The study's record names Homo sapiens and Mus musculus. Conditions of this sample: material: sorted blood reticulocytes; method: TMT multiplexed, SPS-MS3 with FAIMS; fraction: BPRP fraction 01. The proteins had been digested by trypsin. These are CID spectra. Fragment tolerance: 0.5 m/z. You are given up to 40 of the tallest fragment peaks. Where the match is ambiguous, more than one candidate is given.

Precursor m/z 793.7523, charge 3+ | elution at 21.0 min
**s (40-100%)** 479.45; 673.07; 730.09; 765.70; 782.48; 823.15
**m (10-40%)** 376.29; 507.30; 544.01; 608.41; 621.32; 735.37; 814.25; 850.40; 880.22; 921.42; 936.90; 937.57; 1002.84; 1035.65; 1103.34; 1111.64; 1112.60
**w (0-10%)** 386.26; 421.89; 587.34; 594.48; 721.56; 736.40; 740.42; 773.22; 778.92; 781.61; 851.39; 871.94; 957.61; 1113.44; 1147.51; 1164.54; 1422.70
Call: [TMT6plex]-K[TMT6plex]LAADEEENADNNMK[TMT6plex]
Match probability: 99%
Mods: a TMT 6/10/11-plex tag on the N-terminus, a TMT 6/10/11-plex tag on K1 and a TMT 6/10/11-plex tag on K15
Formula: C91[13C]12H170N23[15N]3O35S
Theoretical neutral mass: 2378.2356 Da
Precursor mass error: -0.2 ppm
Intensity explained: 77%
Backbone bonds with an ion: 13 of 14
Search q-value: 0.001
From protein: Transferrin receptor protein 1 (Tfrc, Q62351)
Precursor neutral mass: 2378.235 Da
Peptide ends: one end was not made by the enzyme
Residues the ladder does not order: L2-A3
Matched peaks: y(1) (376.29) | y(2) (507.30) | y(3) (621.32) | y(4) (735.37) | y(5) (850.40) | y(6) (921.42) | y(8) (1164.54) | y(10) (1422.70) | b(1) (587.34) | b(3)²⁺ (386.26) | b(4)²⁺ (421.89) | b(5) (957.61) | b(5)²⁺ (479.45) | b(6)²⁺ (544.01) | b(7)²⁺ (608.41) | b(8)²⁺ (673.07) | b(9)²⁺ (730.09) | b(10)²⁺ (765.70) | b(11)²⁺ (823.15) | b(12)²⁺ (880.22) | b(13)²⁺ (936.90) | b(14)²⁺ (1002.84) | y(8)-NH3 (1147.51) | y(4) M+1 (736.40) | y(5) M+1 (851.39)